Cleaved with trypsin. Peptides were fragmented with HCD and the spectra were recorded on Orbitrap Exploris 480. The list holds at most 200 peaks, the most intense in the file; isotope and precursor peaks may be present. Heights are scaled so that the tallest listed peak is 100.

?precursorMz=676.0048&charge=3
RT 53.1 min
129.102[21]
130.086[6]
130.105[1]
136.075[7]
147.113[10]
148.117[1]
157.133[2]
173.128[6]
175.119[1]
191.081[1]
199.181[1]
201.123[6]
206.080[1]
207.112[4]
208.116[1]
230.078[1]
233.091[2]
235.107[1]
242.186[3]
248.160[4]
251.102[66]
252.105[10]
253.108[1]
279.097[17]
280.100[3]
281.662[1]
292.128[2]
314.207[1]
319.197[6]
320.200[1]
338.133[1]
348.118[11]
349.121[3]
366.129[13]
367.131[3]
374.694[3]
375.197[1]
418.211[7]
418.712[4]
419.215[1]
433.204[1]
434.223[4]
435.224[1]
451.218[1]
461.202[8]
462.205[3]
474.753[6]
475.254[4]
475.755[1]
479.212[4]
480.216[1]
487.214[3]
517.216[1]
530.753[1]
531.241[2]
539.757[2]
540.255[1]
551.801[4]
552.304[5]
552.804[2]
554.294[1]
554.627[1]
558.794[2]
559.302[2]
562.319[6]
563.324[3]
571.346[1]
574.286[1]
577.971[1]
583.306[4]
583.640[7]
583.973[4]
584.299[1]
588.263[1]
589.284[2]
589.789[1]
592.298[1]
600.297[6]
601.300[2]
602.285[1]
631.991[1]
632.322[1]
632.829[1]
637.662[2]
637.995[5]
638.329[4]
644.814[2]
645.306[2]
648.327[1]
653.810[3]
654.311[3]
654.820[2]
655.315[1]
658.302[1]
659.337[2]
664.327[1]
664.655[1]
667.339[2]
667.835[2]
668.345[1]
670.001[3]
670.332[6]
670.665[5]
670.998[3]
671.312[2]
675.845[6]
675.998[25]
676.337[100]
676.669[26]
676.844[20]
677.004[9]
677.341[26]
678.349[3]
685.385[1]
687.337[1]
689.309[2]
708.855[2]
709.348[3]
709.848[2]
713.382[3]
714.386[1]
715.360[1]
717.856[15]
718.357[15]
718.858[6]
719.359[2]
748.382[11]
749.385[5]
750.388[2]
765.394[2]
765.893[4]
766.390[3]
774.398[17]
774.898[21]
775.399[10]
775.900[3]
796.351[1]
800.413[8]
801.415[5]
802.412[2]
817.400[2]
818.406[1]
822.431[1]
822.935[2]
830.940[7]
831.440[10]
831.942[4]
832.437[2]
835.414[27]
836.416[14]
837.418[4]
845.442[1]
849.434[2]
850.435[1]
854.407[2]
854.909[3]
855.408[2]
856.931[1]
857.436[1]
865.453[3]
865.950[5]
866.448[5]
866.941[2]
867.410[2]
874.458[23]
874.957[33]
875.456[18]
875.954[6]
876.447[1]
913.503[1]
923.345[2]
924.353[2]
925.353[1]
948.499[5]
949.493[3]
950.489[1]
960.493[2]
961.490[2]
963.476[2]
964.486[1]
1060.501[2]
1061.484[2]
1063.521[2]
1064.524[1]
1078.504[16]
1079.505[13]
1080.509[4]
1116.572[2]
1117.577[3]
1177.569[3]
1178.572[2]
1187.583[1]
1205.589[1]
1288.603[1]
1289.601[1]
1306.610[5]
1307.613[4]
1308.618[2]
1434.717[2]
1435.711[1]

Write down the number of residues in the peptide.
It has 18 residues.

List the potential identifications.
- DYSIIKENDLSADKDATK 99%

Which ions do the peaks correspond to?
147.113 y1, 248.160 y2, 319.197 y3, 434.223 y4, 562.319 y5, 281.662 y5^2, 748.382 y7, 374.694 y7^2, 835.414 y8, 418.211 y8^2, 948.499 y9, 474.753 y9^2, 1063.521 y10, 1177.569 y11, 589.284 y11^2, 1306.610 y12, 653.810 y12^2, 1434.717 y13, 717.856 y13^2, 774.398 y14^2, 830.940 y15^2, 554.294 y15^3, 874.458 y16^2, 583.306 y16^3, 637.662 y17^3, 279.097 b2, 366.129 b3, 479.212 b4, 592.298 b5, 849.434 b7, 963.476 b8, 1078.504 b9, 539.757 b9^2, 854.407 b15^2, 129.102 y1-H2O, 130.086 y1-NH3, 659.337 y6-H2O, 817.400 y8-H2O, 1288.603 y12-H2O, 708.855 y13-H2O^2, 709.348 y13-NH3^2, 765.394 y14-H2O^2, 822.431 y15-NH3^2, 865.453 y16-H2O^2, 865.950 y16-NH3^2, 348.118 b3-H2O, 461.202 b4-H2O, 574.286 b5-H2O, 1060.501 b9-H2O, 1061.484 b9-NH3, 530.753 b9-H2O^2, 531.241 b9-NH3^2, 251.102 a2, 338.133 a3, 451.218 a4, 670.001 p-H2O^3, 670.332 p-NH3^3, 173.128 int SI-CO, 201.123 int SI, 230.078 int ND, 242.186 int IK, 314.207 int SII, 487.214 int KEND, 136.075 imm Y, 130.105 y1-H2O isotope, 148.117 y1 isotope, 252.105 a2 isotope, 253.108 a2 2nd isotope, 280.100 b2 isotope, 320.200 y3 isotope, 349.121 b3-H2O isotope, 367.131 b3 isotope, 375.197 y7^2 isotope, 418.712 y8^2 isotope, 419.215 y8^2 2nd isotope, 435.224 y4 isotope, 462.205 b4-H2O isotope, 475.254 y9^2 isotope, 475.755 y9^2 2nd isotope, 480.216 b4 isotope, 540.255 b9^2 isotope, 554.627 y15^3 isotope, 563.324 y5 isotope, 583.640 y16^3 isotope, 583.973 y16^3 2nd isotope, 589.789 y11^2 isotope, 654.311 y12^2 isotope, 670.665 p-NH3^3 isotope, 670.998 p-NH3^3 2nd isotope, 709.848 y13-NH3^2 isotope, 718.357 y13^2 isotope, 718.858 y13^2 2nd isotope, 719.359 y13^2 3rd isotope, 749.385 y7 isotope, 750.388 y7 2nd isotope, 774.898 y14^2 isotope, 775.399 y14^2 2nd isotope, 775.900 y14^2 3rd isotope, 818.406 y8-H2O isotope, 822.935 y15-NH3^2 isotope, 831.440 y15^2 isotope, 831.942 y15^2 2nd isotope, 832.437 y15^2 3rd isotope, 836.416 y8 isotope, 837.418 y8 2nd isotope, 850.435 b7 isotope, 854.909 b15^2 isotope, 855.408 b15^2 2nd isotope, 866.448 y16-NH3^2 isotope, 874.957 y16^2 isotope, 875.456 y16^2 2nd isotope, 875.954 y16^2 3rd isotope, 949.493 y9 isotope, 950.489 y9 2nd isotope, 964.486 b8 isotope, 1064.524 y10 isotope, 1079.505 b9 isotope, 1080.509 b9 2nd isotope, 1178.572 y11 isotope, 1289.601 y12-H2O isotope, 1307.613 y12 isotope, 1308.618 y12 2nd isotope, 1435.711 y13 isotope